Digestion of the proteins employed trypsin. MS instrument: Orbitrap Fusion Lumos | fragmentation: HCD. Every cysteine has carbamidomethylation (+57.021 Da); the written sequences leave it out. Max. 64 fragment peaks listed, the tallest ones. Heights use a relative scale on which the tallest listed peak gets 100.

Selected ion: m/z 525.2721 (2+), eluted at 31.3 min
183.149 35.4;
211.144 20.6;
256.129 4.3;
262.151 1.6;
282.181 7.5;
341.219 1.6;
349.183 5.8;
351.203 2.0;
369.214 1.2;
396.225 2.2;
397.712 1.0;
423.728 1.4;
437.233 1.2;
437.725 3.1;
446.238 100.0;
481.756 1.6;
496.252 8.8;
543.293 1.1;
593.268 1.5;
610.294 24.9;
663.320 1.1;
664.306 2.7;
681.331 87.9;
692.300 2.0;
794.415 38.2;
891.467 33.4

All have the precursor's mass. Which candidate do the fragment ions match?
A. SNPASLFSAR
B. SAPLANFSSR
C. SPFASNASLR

Answer: B

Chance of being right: 99%
Peak identities: 183.15 (PL-CO internal) | 211.14 (PL internal) | 256.13 (b3) | 262.15 (y2) | 282.18 (APL internal) | 341.22 (a4) | 349.18 (y3) | 351.20 (b4-H2O) | 369.21 (b4) | 396.23 (PLAN internal) | 397.71 (y7(2+)) | 437.23 (y8-H2O(2+)) | 437.73 (y8-NH3(2+)) | 446.24 (y8(2+)) | 481.76 (y9(2+)) | 496.25 (y4) | 543.29 (PLANF internal) | 593.27 (y5-NH3) | 610.29 (y5) | 663.32 (y6-H2O) | 664.31 (y6-NH3) | 681.33 (y6) | 794.42 (y7) | 891.47 (y8)